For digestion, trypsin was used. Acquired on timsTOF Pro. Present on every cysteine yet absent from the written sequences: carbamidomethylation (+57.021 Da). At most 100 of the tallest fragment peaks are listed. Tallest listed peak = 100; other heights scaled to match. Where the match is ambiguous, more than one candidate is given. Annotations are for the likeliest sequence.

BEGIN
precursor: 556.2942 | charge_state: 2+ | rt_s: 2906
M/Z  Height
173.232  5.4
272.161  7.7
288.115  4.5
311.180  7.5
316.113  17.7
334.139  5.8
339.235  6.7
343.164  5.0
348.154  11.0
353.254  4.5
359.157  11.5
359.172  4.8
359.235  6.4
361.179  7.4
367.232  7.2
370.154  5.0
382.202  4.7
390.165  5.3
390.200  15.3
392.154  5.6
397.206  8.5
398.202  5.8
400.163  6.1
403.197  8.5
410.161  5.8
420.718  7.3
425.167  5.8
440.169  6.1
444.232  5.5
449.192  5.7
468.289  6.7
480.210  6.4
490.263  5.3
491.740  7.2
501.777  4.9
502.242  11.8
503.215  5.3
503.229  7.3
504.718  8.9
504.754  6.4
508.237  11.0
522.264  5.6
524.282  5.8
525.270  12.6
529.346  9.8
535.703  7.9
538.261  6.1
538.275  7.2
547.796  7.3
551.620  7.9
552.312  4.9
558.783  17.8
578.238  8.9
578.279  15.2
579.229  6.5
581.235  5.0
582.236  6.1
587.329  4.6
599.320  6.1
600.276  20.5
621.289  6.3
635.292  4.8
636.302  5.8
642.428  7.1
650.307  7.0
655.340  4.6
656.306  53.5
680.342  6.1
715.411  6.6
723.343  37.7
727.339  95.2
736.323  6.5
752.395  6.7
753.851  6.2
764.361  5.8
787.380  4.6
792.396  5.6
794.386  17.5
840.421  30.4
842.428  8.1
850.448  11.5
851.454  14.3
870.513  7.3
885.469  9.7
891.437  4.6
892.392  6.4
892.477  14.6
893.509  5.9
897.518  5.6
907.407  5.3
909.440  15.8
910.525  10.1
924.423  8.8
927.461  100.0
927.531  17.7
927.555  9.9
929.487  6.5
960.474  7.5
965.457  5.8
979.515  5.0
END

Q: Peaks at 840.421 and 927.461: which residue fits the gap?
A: Spacing 87.040 -> serine (S), residue mass 87.032.

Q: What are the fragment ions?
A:
397.206: y3 +SYK
525.270: y4 +Q
656.306: y5 +M
727.339: y6 +A
840.421: y7 +L
420.718: y7++
927.461: y8 +S
272.161: b3 +ALS
587.329: b6 +LAM
965.457: b9 +QSY
508.237: y4-NH3
909.440: y8-H2O
367.232: b4-H2O

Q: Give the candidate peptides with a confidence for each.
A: ALSLAMQSYK [near certain, 99%]

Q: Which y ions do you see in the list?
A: y3, y4, y5, y6, y7 and y8.